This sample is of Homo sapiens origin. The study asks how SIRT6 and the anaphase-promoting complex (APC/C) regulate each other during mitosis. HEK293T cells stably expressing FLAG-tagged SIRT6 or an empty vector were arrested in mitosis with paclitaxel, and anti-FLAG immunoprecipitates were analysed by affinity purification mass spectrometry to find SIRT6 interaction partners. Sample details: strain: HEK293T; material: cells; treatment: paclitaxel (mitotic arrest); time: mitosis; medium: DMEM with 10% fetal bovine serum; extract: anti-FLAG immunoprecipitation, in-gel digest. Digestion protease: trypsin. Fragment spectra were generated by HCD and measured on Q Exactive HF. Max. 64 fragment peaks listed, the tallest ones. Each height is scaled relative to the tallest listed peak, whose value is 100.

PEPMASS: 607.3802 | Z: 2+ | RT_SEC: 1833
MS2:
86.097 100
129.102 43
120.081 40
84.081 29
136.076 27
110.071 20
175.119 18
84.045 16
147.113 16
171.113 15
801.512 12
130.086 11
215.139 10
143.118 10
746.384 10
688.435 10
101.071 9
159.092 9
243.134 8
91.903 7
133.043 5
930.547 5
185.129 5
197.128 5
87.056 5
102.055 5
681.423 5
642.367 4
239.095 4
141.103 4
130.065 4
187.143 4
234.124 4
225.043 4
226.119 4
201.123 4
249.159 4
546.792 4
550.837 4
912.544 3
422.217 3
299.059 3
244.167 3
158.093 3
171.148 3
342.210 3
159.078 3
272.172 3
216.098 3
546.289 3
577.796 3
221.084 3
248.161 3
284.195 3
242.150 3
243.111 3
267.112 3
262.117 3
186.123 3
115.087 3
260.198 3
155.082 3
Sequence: LGLELGK[+57.0215]VVTK
Reliability: fair
Other candidates: n/a
Observed mass: 1212.746 Da
Annotated peaks:
- immonium E-H2O, 84.045
- immonium K-NH3, 84.081
- immonium L/I, 86.097
- immonium E, 102.055
- y1-H2O, 129.102
- y1-NH3, 130.086
- a2, 143.118
- y1, 147.113
- b2, 171.113
- y2, 248.161
- b3, 284.195
- y10²⁺, 550.837
- y6, 688.435
- y7, 801.512
- y8-H2O, 912.544